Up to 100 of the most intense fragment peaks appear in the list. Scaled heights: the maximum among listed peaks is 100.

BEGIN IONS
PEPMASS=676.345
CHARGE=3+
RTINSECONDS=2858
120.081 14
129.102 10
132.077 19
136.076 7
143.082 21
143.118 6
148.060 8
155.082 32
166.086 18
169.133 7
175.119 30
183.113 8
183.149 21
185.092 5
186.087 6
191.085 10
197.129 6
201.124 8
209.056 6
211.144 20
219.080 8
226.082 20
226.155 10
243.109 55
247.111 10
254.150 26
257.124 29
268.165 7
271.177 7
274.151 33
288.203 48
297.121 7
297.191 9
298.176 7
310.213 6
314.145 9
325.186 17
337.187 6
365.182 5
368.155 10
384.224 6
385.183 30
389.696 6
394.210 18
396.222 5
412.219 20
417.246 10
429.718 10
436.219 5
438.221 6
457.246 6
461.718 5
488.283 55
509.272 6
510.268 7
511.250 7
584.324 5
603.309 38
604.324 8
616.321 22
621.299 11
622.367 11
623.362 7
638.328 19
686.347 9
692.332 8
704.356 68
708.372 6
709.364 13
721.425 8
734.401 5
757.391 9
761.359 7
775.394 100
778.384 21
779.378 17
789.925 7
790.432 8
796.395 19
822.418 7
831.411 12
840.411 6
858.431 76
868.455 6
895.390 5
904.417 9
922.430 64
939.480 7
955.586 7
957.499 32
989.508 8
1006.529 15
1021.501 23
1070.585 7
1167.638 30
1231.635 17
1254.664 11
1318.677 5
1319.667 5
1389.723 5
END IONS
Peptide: none found
Precursor neutral mass: 2026.013 Da

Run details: Digestion enzyme: trypsin. Tandem mass spectra were obtained on Q Exactive Plus by means of HCD fragmentation.